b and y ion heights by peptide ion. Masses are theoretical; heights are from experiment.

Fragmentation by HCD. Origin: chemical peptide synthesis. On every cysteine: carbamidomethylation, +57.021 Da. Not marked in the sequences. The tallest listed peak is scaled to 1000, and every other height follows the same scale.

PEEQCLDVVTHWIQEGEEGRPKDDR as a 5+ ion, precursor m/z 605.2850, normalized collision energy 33
175.119;668 = y1,
227.103;498 = b2,
290.146;1000 = y2,
356.145;316 = b3,
422.225;250 = y7^2+,
484.204;504 = b4,
486.746;239 = y8^2+,
579.779;438 = y10^2+,
617.963;343 = y15^3+,
644.234;364 = b5,
651.645;347 = y16^3+,
684.668;496 = y17^3+,
708.329;288 = y12^2+,
717.691;217 = y18^3+,
756.033;751 = y19^3+,
764.871;513 = y13^2+,
857.911;820 = y14^2+,
872.345;333 = b7,
976.964;137 = y16^2+

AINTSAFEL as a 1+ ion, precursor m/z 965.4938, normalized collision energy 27
185.128;316 = b2,
261.145;191 = y2,
299.171;750 = b3,
400.219;947 = b4,
408.213;312 = y3,
479.250;117 = y4,
487.251;488 = b5,
558.288;1000 = b6,
566.282;152 = y5,
667.330;191 = y6,
705.357;816 = b7,
781.373;177 = y7,
834.399;576 = b8

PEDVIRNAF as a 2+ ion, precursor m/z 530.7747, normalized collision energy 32
166.086;115 = y1,
227.103;251 = b2,
237.123;18 = y2,
342.130;256 = b3,
355.695;22 = b6^2+,
412.717;85 = b7^2+,
441.198;80 = b4,
448.235;97 = b8^2+,
507.267;146 = y4,
620.352;264 = y5,
710.383;17 = b6,
719.420;277 = y6,
824.426;46 = b7,
834.447;1000 = y7,
895.463;68 = b8,
963.489;855 = y8

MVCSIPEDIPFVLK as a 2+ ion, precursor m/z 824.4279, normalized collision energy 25
147.113;8 = y1,
231.116;29 = b2,
260.197;18 = y2,
359.265;2 = y3,
391.147;102 = b3,
478.179;87 = b4,
529.300;18 = y9^2+,
585.842;8 = y10^2+,
591.263;73 = b5,
603.386;86 = y5,
709.373;40 = y12^2+,
716.471;27 = y6,
831.497;12 = y7,
932.385;2 = b8,
960.540;12 = y8,
1045.469;6 = b9,
1057.593;1000 = y9,
1170.677;39 = y10,
1257.709;62 = y11,
1388.659;5 = b12,
1417.740;34 = y12

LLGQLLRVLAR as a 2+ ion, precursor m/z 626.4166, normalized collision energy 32
175.119;1000 = y1,
227.175;356 = b2,
246.156;117 = y2,
284.197;78 = b3,
359.240;83 = y3,
397.766;28 = b7^2+,
412.255;276 = b4,
447.300;36 = b8^2+,
458.309;151 = y4,
484.822;37 = y8^2+,
513.333;200 = y9^2+,
525.340;86 = b5,
539.361;26 = b10^2+,
569.875;157 = y10^2+,
614.410;34 = y5,
727.494;39 = y6,
794.525;70 = b7,
893.593;94 = b8,
1006.677;139 = b9,
1077.714;588 = b10

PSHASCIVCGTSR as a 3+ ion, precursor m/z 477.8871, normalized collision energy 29
175.119;19 = y1,
182.103;3 = y3^2+,
185.092;5 = b2,
210.614;3 = y4^2+,
240.614;10 = b5^2+,
262.151;20 = y2,
290.629;138 = y5^2+,
320.629;191 = b6^2+,
322.151;14 = b3,
340.163;57 = y6^2+,
377.171;157 = b7^2+,
393.188;42 = b4,
396.705;5 = y7^2+,
420.220;344 = y4,
426.705;34 = b8^2+,
480.220;36 = b5,
580.251;1000 = y5,
624.285;6 = y11^2+,
640.251;330 = b6,
679.319;297 = y6,
753.335;308 = b7,
792.403;18 = y7,
852.403;67 = b8

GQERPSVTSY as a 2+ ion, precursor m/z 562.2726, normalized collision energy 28
182.081;662 = y1,
186.087;108 = b2,
269.113;960 = y2,
315.130;20 = b3,
370.161;170 = y3,
377.696;54 = b7^2+,
428.220;202 = b8^2+,
471.231;111 = b4,
471.736;124 = b9^2+,
653.314;68 = y6,
655.316;78 = b6,
754.384;699 = b7,
809.415;64 = y7,
855.432;1000 = b8,
938.458;184 = y8,
942.464;601 = b9

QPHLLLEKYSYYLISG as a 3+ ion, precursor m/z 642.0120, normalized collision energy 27
163.071;1000 = y2,
226.119;17 = b2,
276.155;96 = y3,
589.346;39 = b5,
686.867;124 = b11^2+,
702.430;63 = b6,
768.398;309 = b12^2+,
824.940;501 = b13^2+,
831.472;93 = b7,
881.482;94 = b14^2+,
1122.631;25 = b9